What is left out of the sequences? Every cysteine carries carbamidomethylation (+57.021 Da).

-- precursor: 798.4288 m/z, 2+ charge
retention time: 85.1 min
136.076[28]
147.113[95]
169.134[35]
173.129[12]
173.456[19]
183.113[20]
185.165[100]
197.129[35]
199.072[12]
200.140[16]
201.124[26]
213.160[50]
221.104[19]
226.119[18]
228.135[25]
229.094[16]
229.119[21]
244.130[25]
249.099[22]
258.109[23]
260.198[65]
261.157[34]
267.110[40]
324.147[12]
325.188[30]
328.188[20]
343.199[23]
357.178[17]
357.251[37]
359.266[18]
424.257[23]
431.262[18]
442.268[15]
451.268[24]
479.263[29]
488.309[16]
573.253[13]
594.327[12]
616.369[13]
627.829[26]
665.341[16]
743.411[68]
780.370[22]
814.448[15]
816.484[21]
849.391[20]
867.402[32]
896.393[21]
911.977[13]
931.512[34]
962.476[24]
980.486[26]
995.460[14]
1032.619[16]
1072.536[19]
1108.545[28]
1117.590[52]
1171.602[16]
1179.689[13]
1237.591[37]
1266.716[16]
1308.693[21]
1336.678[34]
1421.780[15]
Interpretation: IVEHWDSIQEVIK
Probability: 99%
Other possibilities: none close
PTMs: none
Cleavages seen: 11 of 12
Protein's organism: Fusobacterium nucleatum
Observed mass: 1594.843 Da
Explained peaks:
147.113  y1
260.198  y2
359.266  y3
488.309  y4
616.369  y5
816.484  y7
931.512  y8
1117.590  y9
627.829  y10(2+)
213.160  b2
479.263  b4
665.341  b5
780.370  b6
867.402  b7
980.486  b8
1108.545  b9
1237.591  b10
849.391  b7-18
962.476  b8-18
185.165  a2
451.268  a4
173.129  int SI-28
183.113  int SI-18
201.124  int SI
229.119  int VE
249.099  int EH-18
258.109  int QE
267.110  int EH
324.147  int HW
357.178  int QEV

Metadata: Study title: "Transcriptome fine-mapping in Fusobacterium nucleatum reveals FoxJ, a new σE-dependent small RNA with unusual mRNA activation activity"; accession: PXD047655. The sample comes from Fusobacterium nucleatum subsp. nucleatum ATCC 23726. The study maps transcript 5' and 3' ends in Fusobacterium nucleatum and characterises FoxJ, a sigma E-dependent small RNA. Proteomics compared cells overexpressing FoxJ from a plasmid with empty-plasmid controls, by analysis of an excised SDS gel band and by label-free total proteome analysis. Conditions of this sample: strain: ATCC 23726; material: cells; genome: NZ_CP028109.1. enzyme=trypsin. Instrument: Orbitrap Fusion (fragmentation by HCD).